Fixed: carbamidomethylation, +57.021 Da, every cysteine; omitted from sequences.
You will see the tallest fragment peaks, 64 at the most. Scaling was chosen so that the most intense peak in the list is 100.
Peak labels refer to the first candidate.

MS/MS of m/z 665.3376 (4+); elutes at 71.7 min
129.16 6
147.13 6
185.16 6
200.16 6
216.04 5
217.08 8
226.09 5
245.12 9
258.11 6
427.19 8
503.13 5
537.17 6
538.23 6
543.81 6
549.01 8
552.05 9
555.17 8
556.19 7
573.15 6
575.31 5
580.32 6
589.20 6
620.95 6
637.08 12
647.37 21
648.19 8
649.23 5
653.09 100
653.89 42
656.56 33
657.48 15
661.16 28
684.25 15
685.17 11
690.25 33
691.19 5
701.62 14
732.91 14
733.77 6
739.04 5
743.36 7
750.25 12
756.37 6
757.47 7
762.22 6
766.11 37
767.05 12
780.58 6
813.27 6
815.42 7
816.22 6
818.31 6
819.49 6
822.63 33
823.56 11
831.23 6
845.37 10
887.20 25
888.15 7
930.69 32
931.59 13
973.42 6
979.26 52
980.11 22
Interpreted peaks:
- y4++, 245.12
- y5 +S, 575.31
- y7 +NE, 818.31
- y11++, 637.08
- y12++ +E, 701.62
- y13++ +E, 766.11
- y14++ +L, 822.63
- y15++ +E, 887.20
- y16++ +S, 930.69
- y17++ +P, 979.26
- y17+++, 653.09
- b2 +QA, 200.16
- b6, 573.15
- b14++, 750.25
- b5-H2O, 427.19
- b6-H2O, 555.17
- b7-H2O, 684.25
- precursor-H2O++++, 661.16
Best match: QAASSQEPSELEELRGKNESLTVR (0.99)
Error: -1.6 ppm
Backbone bonds with an ion: 13 of 23
Protein match: Nuclear mitotic apparatus protein 1 (Numa1, E9Q7G0)
Measured neutral mass: 2657.321 Da
Residues whose order the peaks leave open: Q1-A2, A3-Q6, R15-K17, N18-E19, L21-R24

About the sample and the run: The specimen is from Mus musculus. The study asks how the piRNA-guided protein MIWI2 directs de novo DNA methylation of young transposable elements in male foetal germ cells. Anti-HA affinity purifications from foetal testes of mice carrying HA-tagged SPOCD1 were compared with the same purification from wild-type testes to find SPOCD1-associated proteins, with lysates treated with benzonase. Conditions of this sample: material: foetal testis; time: embryonic day 16.5; genotype: Spocd1 HA-tagged (Spocd1HA/+); treatment: benzonase; extract: anti-HA immunoprecipitation. The enzyme used for digestion was trypsin. Recorded with HCD fragmentation (instrument: Orbitrap Fusion Lumos). Low-resolution MS/MS; allow 0.5 m/z on fragment masses.